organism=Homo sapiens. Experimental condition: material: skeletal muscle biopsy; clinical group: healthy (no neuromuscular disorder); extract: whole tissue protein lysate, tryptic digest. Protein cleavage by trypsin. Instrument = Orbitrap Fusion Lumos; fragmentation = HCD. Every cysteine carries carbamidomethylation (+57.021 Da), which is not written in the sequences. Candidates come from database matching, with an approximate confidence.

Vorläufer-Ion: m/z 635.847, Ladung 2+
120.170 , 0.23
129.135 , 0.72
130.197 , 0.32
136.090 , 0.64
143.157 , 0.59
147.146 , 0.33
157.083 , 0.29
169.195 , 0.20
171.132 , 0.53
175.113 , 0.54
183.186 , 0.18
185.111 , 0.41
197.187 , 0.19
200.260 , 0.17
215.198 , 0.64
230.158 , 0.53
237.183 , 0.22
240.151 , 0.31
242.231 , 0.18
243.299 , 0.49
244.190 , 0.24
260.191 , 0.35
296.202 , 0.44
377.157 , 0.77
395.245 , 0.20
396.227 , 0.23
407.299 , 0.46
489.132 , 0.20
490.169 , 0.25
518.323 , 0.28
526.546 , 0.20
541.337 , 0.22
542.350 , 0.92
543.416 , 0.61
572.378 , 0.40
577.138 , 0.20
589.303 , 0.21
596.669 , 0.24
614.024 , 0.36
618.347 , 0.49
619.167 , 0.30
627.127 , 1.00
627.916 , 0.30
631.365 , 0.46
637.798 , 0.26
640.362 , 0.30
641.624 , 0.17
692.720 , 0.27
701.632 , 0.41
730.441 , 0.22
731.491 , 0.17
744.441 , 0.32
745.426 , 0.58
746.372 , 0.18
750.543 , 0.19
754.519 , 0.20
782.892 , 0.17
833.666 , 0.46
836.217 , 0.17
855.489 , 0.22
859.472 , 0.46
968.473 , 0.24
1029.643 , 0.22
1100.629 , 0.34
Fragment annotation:
* 175.113 = y1 +R
* 631.365 = y5
* 730.441 = y6 +V
* 859.472 = y7 +E
* 185.111 = b1 +(fo)-R
* 640.362 = b5
Best hit: (fo)-RQVEVLTNQR (prob. 35%)